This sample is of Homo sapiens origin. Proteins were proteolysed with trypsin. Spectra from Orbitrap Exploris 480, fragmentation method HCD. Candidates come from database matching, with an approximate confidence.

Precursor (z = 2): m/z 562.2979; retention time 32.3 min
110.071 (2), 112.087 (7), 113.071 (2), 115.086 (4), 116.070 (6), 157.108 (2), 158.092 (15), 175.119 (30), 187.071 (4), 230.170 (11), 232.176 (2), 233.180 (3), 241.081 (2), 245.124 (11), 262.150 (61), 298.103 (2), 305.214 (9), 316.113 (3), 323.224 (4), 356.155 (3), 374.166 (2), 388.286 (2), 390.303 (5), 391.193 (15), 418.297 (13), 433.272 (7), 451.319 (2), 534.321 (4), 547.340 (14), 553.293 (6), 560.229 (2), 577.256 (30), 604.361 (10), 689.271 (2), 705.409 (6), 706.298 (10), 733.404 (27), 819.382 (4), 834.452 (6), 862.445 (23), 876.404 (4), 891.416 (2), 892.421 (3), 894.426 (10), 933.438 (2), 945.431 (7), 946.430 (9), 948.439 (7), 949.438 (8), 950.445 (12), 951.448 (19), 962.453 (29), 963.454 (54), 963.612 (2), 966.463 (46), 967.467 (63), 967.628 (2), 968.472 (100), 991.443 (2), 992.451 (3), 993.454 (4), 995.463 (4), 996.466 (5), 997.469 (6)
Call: [TMTpro]-LEGEESR (very strong, 99%)
Chemical formula: C40[13C]7H79N11[15N]2O18
Monoisotopic mass: 1122.5842 Da
Assignments: 112.087 = imm. R-NH3, 157.108 = y1-H2O, 158.092 = y1-NH3, 175.119 = y1, 245.124 = y2-NH3, 262.150 = y2, 298.103 = internal EGE-H2O, 305.214 = cleaved tag, 316.113 = internal EGE, 374.166 = y3-NH3, 390.303 = a1, 391.193 = y3, 418.297 = b1, 547.340 = b2, 553.293 = p-H2O 2+, 560.229 = y5-NH3, 577.256 = y5, 604.361 = b3, 689.271 = y6-NH3, 705.409 = a4, 706.298 = y6, 733.404 = b4, 834.452 = a5, 862.445 = b5